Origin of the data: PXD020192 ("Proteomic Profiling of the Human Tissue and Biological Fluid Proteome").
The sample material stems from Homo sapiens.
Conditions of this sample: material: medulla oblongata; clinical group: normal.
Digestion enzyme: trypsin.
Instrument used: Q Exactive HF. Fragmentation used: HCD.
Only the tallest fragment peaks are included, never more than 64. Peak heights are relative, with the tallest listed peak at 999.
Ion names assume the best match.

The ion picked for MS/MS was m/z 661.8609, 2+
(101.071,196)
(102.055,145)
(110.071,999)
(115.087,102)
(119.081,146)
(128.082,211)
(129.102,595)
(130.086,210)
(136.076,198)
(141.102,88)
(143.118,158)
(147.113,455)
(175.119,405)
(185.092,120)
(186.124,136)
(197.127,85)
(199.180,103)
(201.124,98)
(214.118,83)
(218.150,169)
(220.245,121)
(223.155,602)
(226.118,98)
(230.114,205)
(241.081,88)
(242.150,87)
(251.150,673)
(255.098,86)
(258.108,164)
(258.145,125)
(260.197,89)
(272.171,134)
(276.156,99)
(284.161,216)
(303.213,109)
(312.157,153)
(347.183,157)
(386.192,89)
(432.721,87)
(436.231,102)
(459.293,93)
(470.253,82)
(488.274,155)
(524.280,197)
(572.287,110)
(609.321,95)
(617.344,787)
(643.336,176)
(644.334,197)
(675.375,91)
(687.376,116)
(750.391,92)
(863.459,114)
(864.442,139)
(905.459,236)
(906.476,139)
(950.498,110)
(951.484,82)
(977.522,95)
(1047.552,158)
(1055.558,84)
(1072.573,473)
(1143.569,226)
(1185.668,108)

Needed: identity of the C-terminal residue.
K (lysine).

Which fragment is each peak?
  147.113 y1
  218.150 y2
  459.293 y4
  687.376 y6
  1072.573 y10
  1185.668 y11
  251.150 b2
  436.231 b4
  750.391 b7
  864.442 b8
  432.721 b8²⁺
  977.522 b9
  129.102 y1-H2O
  130.086 y1-NH3
  201.124 y2-NH3
  1055.558 y10-NH3
  347.183 b3-H2O
  223.155 a2
  101.071 imm(Q)
  110.071 imm(H)

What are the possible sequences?
HLNATVNNLQAK (prob. 99%)